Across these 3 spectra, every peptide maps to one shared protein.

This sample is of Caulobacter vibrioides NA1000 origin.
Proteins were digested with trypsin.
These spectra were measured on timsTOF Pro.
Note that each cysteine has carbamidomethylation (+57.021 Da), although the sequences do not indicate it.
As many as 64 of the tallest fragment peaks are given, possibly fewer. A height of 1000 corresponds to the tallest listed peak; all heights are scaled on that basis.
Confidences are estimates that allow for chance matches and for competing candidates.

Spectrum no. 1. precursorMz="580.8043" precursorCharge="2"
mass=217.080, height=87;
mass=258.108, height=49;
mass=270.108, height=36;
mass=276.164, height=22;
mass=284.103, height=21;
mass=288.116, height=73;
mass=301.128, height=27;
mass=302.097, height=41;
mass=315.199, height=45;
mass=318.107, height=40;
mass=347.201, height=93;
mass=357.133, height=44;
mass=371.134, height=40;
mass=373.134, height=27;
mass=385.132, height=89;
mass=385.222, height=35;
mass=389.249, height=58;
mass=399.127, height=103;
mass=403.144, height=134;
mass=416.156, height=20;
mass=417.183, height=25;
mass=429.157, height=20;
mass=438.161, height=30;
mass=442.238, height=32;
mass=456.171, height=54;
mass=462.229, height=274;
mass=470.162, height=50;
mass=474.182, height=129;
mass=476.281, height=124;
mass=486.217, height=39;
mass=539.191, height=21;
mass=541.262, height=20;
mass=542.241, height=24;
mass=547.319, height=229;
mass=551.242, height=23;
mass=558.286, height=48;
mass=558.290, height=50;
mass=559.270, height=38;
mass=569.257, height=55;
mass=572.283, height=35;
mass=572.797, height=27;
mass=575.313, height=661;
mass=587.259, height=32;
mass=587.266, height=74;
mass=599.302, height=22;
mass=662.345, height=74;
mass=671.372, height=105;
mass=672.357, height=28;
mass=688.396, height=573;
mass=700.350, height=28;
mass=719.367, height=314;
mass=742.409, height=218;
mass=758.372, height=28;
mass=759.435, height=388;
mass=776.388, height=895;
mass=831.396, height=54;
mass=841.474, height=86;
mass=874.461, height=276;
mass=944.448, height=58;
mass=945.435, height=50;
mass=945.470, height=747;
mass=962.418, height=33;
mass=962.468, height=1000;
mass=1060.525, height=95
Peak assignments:
  276.164 y2 +TR
  389.249 y3 +I
  476.281 y4 +S
  547.319 y5 +A
  662.345 y6 +D
  719.367 y7 +G
  776.388 y8 +G
  962.468 y9 +W
  385.222 b3 +VVW
  758.372 y8-H2O
  944.448 y9-H2O
  945.435 y9-NH3
  301.128 int WGG
  416.156 int WGGD
Proposed peptides:
  VVWGGDASITR (0.99)

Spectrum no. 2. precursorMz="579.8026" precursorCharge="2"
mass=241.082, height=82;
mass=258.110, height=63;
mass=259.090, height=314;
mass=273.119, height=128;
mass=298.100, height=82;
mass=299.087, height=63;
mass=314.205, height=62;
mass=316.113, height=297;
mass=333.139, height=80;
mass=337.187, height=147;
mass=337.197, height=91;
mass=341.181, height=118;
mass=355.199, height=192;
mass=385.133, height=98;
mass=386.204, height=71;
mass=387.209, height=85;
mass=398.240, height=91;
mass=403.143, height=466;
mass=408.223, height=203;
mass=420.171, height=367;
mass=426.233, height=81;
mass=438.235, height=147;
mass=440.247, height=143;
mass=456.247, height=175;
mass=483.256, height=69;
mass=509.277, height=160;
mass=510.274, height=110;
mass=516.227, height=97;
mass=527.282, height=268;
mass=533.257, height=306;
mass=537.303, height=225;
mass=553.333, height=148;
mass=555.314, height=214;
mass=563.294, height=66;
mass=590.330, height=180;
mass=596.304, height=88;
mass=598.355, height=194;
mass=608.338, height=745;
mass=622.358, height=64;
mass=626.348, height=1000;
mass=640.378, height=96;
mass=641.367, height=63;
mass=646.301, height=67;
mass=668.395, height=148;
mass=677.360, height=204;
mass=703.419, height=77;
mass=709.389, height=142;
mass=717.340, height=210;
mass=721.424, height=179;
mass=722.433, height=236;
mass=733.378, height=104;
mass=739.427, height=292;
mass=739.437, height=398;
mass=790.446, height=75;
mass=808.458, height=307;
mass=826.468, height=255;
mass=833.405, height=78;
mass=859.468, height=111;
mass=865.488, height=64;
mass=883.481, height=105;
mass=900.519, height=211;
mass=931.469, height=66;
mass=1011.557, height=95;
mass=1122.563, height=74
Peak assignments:
  333.139 y3 +GQE
  420.171 y4 +S
  533.257 y5 +I
  733.378 y7 +TV
  426.233 b5
  527.282 b6 +T
  626.348 b7 +V
  739.437 b8 +I
  826.468 b9 +S
  883.481 b10 +G
  1011.557 b11 +Q
  258.110 y2-H2O
  259.090 y2-NH3
  316.113 y3-NH3
  403.143 y4-NH3
  516.227 y5-NH3
  408.223 b5-H2O
  509.277 b6-H2O
  608.338 b7-H2O
  721.424 b8-H2O
  808.458 b9-H2O
  865.488 b10-H2O
  398.240 a5
  598.355 a7
  273.119 int SGQ
  314.205 int TVI
  355.199 int PASV
  386.204 int ISGQ
  456.247 int PASVT
  555.314 int PASVTV
Proposed peptides:
  APASVTVISGQE (0.98)

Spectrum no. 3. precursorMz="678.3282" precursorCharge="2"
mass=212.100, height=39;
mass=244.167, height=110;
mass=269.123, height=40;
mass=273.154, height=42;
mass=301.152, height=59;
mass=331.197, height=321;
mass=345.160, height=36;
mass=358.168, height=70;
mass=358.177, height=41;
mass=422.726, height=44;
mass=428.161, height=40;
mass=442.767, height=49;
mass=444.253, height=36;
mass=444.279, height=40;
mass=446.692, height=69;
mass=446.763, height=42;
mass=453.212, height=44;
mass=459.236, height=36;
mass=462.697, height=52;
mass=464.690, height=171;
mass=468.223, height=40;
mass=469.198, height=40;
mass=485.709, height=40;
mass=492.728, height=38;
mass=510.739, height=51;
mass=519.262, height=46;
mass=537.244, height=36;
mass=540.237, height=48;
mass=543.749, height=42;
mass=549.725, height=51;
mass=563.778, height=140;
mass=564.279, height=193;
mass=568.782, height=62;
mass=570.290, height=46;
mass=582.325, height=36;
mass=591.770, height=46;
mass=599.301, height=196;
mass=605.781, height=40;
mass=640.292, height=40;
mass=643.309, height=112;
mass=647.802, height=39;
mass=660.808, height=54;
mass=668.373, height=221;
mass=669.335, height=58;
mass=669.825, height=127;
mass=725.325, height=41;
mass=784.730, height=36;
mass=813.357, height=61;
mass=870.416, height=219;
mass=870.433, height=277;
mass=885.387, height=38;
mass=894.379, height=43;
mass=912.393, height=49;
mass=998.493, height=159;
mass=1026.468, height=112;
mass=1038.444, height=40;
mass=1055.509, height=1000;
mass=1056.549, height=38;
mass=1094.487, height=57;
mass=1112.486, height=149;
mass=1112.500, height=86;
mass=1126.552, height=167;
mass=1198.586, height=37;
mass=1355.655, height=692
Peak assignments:
  244.167 y2 +PK
  331.197 y3 +S
  444.279 y4 +L
  668.373 y6 +SH
  870.433 y8 +SD
  998.493 y9 +Q
  1055.509 y10 +G
  1126.552 y11 +A
  563.778 y11²⁺
  599.301 y12²⁺ +A
  301.152 b4
  358.168 b5 +G
  912.393 b10
  1112.500 b12 +LS
  519.262 y10-H2O²⁺
  212.100 b3-H2O
  468.223 b6-H2O
  469.198 b6-NH3
  894.379 b10-H2O
  1094.487 b12-H2O
  273.154 a4
  669.335 prec-H2O²⁺
  669.825 prec-NH3²⁺
  1355.655 prec
  453.212 int DSHL
  564.279 y11²⁺ 13C
Proposed peptides:
  ASAAGQSDSHLSPK (0.99)

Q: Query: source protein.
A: TonB-dependent outer membrane channel HutA (hutA, A0A0H3CA06).

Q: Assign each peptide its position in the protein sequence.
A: APASVTVISGQE (53-64), VVWGGDASITR (384-394), ASAAGQSDSHLSPK (459-472).

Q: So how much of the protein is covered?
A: 5%, that is 37 of 733 residues.